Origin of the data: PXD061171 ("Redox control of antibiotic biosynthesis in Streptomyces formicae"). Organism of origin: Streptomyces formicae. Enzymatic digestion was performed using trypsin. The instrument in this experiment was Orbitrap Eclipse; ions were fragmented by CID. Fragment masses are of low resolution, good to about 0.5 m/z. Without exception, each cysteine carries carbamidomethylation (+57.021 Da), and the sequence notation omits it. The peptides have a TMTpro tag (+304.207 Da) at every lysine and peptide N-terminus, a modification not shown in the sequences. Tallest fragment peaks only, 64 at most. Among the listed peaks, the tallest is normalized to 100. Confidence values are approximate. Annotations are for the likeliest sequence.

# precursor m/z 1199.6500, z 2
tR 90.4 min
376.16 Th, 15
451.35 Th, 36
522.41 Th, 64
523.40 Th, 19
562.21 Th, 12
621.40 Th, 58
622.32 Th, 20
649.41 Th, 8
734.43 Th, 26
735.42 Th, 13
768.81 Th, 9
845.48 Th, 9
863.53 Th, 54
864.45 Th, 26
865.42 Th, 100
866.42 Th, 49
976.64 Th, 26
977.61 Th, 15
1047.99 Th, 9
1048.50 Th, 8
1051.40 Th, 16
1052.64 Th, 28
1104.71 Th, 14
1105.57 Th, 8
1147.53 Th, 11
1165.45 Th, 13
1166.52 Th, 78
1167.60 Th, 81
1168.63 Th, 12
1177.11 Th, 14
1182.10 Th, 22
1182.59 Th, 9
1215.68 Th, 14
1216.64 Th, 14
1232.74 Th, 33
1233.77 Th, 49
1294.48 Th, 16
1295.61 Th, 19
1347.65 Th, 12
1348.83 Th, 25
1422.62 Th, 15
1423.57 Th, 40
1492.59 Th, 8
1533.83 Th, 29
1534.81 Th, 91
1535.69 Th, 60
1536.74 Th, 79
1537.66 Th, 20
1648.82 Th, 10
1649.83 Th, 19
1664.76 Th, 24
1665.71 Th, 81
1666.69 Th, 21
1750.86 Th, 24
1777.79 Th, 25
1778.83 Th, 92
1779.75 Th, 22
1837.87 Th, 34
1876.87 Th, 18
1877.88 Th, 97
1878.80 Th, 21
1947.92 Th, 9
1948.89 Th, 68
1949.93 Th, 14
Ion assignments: 451.35 (y1 +K); 522.41 (y2 +A); 621.40 (y3 +V); 734.43 (y4 +I); 863.53 (y5 +E); 976.64 (y6 +I); 1104.71 (y7 +Q); 1232.74 (y8 +Q); 1347.65 (y9 +D); 1533.83 (y10 +W); 1648.82 (y11 +D); 376.16 (b1 +A); 562.21 (b2 +W); 649.41 (b3 +S); 865.42 (b5 +TD); 1051.40 (b6 +W); 1166.52 (b7 +D); 1294.48 (b8 +Q); 1422.62 (b9 +Q); 1664.76 (b11 +IE); 1777.79 (b12 +I); 1876.87 (b13 +V); 1947.92 (b14 +A); 845.48 (y5-H2O); 1215.68 (y8-NH3); 523.40 (y2 13C); 622.32 (y3 13C); 735.42 (y4 13C); 864.45 (y5 13C); 866.42 (b5 13C); 977.61 (y6 13C); 1105.57 (y7 13C)
Best match: AWSTDWDQQIEIVAK [99%]
Monoisotopic mass: 2397.2826 Da
Precursor error: +1.2 ppm
Share of listed intensity explained: 44%
Bonds covered: 14 of 14
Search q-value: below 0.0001
From protein: Putative ABC transporter, periplasmic iron-siderophore binding protein (KY5_7488c, A0A291QLW3)
Position in protein: 167-181
Observed mass: 2397.285 Da